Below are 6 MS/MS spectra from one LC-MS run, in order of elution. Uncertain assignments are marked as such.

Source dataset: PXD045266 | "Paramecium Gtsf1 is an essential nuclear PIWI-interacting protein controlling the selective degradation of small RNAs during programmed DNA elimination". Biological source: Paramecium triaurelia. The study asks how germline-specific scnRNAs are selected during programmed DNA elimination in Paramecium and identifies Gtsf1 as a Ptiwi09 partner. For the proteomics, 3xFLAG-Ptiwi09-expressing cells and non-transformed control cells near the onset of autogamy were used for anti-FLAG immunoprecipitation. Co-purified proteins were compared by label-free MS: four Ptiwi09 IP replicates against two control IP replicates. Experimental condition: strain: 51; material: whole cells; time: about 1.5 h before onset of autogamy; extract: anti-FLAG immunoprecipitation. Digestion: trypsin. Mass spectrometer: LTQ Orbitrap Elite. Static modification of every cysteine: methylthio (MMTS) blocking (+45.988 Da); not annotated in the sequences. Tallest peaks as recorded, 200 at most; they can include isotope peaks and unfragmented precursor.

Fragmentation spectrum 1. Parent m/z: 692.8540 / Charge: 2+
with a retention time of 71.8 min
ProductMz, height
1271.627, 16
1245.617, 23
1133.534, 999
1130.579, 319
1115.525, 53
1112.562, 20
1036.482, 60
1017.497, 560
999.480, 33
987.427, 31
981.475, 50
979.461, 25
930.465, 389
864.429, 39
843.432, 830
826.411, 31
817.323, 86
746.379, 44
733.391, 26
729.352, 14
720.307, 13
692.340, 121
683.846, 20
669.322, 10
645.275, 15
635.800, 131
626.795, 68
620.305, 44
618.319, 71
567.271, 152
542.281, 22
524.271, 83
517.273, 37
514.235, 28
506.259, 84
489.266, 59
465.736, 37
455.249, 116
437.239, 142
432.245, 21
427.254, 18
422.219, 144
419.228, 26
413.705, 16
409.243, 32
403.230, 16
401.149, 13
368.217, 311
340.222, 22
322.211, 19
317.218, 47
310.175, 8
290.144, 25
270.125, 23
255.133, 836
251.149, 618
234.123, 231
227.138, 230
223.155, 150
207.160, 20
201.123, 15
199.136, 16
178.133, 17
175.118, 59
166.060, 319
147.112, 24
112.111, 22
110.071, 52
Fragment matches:
  112.111 a1
  175.118 y1
  201.123 int(LS)
  227.138 a2
  255.133 b2
  290.144 y2
  340.222 a3
  368.217 b3
  403.230 y3
  413.705 y7-NH3²⁺
  422.219 y7²⁺
  427.254 a4
  437.239 b4-H2O
  455.249 b4
  465.736 y8²⁺
  517.273 y4
  524.271 b5-H2O
  542.281 b5
  618.319 y5
  669.322 int(PQTNLD)
  683.846 precursor-H2O²⁺
  729.352 y6-NH3
  746.379 y6
  826.411 y7-NH3
  843.432 y7
  930.465 y8
  999.480 y9-H2O
  1017.497 y9
  1112.562 y10-H2O
  1130.579 y10
  1245.617 y11
Best candidate: (+26)-LDLSSPQTNLDR [strong, 85%] or none of these [very weak, 15%]

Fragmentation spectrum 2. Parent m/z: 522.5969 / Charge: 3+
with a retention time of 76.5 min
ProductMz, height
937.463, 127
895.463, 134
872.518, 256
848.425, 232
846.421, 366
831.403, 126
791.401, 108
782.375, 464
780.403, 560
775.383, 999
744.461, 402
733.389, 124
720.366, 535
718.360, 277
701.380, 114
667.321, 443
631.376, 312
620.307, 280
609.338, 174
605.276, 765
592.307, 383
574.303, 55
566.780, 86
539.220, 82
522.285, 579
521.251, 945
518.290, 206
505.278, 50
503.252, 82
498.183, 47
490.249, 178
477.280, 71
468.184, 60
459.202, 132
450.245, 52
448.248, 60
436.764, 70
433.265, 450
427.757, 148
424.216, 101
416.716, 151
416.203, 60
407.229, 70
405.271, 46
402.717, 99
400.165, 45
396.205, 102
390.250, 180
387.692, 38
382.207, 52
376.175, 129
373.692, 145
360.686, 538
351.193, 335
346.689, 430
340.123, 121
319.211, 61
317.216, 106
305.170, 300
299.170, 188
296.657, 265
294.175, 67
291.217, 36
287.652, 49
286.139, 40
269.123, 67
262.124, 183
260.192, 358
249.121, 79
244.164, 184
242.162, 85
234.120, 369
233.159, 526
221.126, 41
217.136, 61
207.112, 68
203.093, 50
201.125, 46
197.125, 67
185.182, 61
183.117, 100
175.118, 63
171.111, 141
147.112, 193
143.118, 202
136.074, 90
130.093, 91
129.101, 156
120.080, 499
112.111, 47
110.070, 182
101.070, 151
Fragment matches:
  101.070 Imm-Q
  110.070 Imm-H
  112.111 a1
  129.101 y1-H2O
  147.112 y1
  286.139 int(GLD)
  287.652 b5-H2O²⁺
  296.657 b5²⁺
  340.123 int(HSD)
  360.686 b6²⁺
  387.692 b7-NH3²⁺
  390.250 b3
  396.205 b7²⁺
  416.203 b8-NH3²⁺
  468.184 int(HSDQ)
  477.280 b4
  490.249 y4
  592.307 b5
  605.276 y5
  718.360 y6
  720.366 b6
  775.383 y7
  791.401 b7
  831.403 b8-NH3
  846.421 y8
  848.425 b8
Best candidate: (+26)-IIHSDQAGLDDDIK [moderate, 80%] or none of these [very weak, 20%]

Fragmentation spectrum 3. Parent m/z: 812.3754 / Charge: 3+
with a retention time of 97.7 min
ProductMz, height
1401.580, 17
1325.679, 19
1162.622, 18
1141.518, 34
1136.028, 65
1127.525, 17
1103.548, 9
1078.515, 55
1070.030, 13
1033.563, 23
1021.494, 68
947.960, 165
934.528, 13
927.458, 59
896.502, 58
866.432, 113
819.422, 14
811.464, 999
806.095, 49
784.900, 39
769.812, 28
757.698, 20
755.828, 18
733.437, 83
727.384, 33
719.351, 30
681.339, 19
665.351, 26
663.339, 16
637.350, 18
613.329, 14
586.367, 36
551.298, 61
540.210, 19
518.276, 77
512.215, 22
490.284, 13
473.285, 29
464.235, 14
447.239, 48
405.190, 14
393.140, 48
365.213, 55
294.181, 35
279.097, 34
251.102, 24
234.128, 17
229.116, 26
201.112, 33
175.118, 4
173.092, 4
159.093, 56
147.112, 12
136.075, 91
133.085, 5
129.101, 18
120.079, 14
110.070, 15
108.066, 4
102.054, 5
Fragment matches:
  102.054 Imm-E
  110.070 Imm-H
  120.079 Imm-F
  136.075 Imm-Y
  175.118 y1
  251.102 a2
  279.097 b2
  393.140 b3
  473.285 y4
  512.215 a4
  540.210 b4
  586.367 y5
  663.339 y10²⁺
  719.351 y16³⁺
  727.384 y11²⁺
  733.437 y6
  769.812 b11²⁺
  784.900 y12²⁺
  866.432 y13²⁺
  896.502 y7
  947.960 y14²⁺
  1021.494 y15²⁺
  1033.563 y8
  1078.515 y16²⁺
  1127.525 y17-NH3²⁺
  1136.028 y17²⁺
  1162.622 y9
  1325.679 y10
  1401.580 b10
Best candidate: YDNFYYDKYEHYFIIQGR via the M+1 peak [very strong, 99%]

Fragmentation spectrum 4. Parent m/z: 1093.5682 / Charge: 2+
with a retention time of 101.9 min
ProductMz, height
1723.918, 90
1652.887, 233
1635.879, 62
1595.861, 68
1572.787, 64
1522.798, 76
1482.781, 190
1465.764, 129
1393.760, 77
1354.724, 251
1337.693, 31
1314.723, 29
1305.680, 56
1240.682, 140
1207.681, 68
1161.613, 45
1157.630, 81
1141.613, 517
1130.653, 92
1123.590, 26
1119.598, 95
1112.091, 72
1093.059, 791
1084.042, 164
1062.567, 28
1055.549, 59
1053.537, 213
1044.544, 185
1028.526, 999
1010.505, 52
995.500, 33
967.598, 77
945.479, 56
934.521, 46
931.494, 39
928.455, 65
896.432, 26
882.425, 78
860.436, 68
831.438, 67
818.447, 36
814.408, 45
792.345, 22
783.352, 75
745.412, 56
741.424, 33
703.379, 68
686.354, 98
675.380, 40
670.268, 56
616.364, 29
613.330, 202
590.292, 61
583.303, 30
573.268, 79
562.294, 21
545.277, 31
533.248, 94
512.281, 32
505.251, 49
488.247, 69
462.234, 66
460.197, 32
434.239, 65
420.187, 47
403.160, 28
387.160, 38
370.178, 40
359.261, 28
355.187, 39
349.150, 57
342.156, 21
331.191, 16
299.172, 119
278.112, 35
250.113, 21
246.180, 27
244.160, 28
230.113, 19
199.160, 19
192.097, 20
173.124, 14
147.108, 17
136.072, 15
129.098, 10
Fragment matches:
  246.180 y2
  278.112 int(NY)
  299.172 b3
  349.150 int(ANY)
  359.261 y3
  420.187 int(ANYA)
  434.239 a4
  462.234 b4
  573.268 b6-NH3
  590.292 b6
  616.364 y5
  670.268 int(PADEQE)
  675.380 a7
  686.354 b7-NH3
  703.379 b7
  745.412 y6
  814.408 b8-NH3
  831.438 b8
  860.436 y7
  928.455 b9-NH3
  945.479 b9
  1010.505 y9-H2O
  1028.526 y9
  1044.544 b10
  1123.590 y10-H2O
  1141.613 y10
  1157.630 b11
  1240.682 y11
  1337.693 y12-NH3
  1354.724 y12
  1465.764 y13-NH3
  1482.781 y13
  1595.861 y14
  1635.879 y15-NH3
  1652.887 y15
  1723.918 y16
Best candidate: LANYAGLQNVLPADEQELVK via the M+1 peak [strong, 90%]

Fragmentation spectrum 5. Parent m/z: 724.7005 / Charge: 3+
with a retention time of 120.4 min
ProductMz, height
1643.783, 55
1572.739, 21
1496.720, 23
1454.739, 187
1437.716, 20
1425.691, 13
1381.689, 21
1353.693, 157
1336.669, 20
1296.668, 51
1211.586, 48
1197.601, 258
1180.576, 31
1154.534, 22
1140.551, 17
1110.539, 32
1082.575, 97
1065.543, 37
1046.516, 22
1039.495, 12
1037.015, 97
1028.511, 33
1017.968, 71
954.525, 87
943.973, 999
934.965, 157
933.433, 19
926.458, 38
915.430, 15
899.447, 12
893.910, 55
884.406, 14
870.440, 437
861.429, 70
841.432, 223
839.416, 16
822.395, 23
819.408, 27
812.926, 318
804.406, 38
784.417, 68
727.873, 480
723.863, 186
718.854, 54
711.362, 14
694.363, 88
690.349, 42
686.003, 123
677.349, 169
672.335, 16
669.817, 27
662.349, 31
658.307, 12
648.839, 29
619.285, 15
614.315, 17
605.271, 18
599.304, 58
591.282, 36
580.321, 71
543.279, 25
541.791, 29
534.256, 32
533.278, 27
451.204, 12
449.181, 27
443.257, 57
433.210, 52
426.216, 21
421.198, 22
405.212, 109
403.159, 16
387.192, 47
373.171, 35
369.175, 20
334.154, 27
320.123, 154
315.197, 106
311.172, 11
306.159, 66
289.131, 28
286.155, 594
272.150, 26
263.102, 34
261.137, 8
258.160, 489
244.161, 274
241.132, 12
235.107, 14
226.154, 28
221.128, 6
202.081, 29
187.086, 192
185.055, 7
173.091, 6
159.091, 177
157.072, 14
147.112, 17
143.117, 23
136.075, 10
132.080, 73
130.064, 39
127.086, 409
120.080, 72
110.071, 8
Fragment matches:
  110.071 Imm-H
  120.080 Imm-F
  147.112 y1
  159.091 Imm-W
  226.154 y2-H2O
  235.107 int(FD-CO)
  258.160 a2
  263.102 int(FD)
  286.155 b2
  306.159 int(WF-CO)
  320.123 int(FDG)
  334.154 int(WF)
  373.171 int(TGVD)
  433.210 int(FDGI)
  443.257 y4
  449.181 int(WFD)
  451.204 int(NHQA)
  533.278 y9-NH3²⁺
  541.791 y9²⁺
  580.321 y5
  599.304 y10²⁺
  605.271 b5
  648.839 y11²⁺
  677.349 y12²⁺
  694.363 y6
  727.873 y13²⁺
  784.417 y14²⁺
  804.406 y15-NH3²⁺
  812.926 y15²⁺
  819.408 b7
  841.432 y7
  861.429 y16-H2O²⁺
  870.440 y16²⁺
  934.965 y17-H2O²⁺
  943.973 y17²⁺
  1037.015 y18²⁺
  1065.543 y9-NH3
  1082.575 y9
  1180.576 y10-NH3
  1197.601 y10
  1296.668 y11
  1336.669 y12-NH3
  1353.693 y12
  1437.716 y13-NH3
  1454.739 y13
Best candidate: VWFDGITGVDQIFNHQAPK [very strong, 99%]

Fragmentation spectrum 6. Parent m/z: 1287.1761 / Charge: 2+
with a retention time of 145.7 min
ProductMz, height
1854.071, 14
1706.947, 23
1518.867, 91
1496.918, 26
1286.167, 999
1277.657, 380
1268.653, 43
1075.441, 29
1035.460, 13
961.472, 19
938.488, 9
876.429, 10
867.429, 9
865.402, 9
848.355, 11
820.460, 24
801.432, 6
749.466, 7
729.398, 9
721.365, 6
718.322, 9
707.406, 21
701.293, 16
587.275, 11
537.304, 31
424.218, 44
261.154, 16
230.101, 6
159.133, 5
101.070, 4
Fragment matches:
  101.070 a1
  261.154 y2
  424.218 y3
  587.275 b5
  701.293 b6-NH3
  718.322 b6
  848.355 b7-NH3
  865.402 b7
  938.488 b16-NH3²⁺
  1035.460 b9-H2O
  1277.657 precursor-NH3²⁺
  1854.071 y16
Best candidate: QTQTQMFSTPKLKLM(ox)LGVVYNK via the M+2 peak [weak, 55%] or none of these [weak, 45%]